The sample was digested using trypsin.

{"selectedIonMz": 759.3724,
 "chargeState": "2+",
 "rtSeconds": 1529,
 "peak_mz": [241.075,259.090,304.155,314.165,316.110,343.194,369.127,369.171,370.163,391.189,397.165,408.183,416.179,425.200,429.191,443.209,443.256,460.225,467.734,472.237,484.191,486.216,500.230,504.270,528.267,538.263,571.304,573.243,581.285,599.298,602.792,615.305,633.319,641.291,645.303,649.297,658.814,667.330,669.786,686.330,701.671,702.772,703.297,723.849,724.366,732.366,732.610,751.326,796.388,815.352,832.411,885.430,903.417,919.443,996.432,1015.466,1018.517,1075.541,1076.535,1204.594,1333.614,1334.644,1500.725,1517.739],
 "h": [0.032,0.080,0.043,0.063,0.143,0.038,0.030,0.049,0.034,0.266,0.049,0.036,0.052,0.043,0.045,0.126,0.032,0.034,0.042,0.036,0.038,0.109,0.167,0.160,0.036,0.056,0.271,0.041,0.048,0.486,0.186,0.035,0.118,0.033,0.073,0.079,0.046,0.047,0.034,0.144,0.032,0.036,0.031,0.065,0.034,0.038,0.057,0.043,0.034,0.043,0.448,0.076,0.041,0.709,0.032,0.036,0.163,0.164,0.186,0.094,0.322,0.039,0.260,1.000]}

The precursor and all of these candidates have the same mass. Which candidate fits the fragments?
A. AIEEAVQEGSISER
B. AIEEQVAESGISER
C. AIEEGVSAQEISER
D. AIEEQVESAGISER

It's C: AIEEGVSAQEISER. Matched fragment ions of the b and y series: 10 for A, 10 for B, 19 for C and 10 for D.

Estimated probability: 99%
Marked peaks: precursor (1517.739), y8 (919.443), b6 (599.298), y7 (832.411), y12 (1333.614), a6 (571.304), y3 (391.189), y11²⁺ (602.792), y10 iso1 (1076.535), b5 (500.230), y10 (1075.541), y9 (1018.517), y4 (504.270), b7 (686.330), internal-EEG (316.110), b4 (443.209), y5 (633.319), y11 (1204.594), internal-EE (259.090), b9 (885.430), y13²⁺ (723.849), b3 (314.165), y10²⁺ (538.263), b6-H2O (581.285), y12-NH3²⁺ (658.814), y2 (304.155), b4-H2O (425.200), a5 (472.237), y5-H2O (615.305), y8²⁺ (460.225)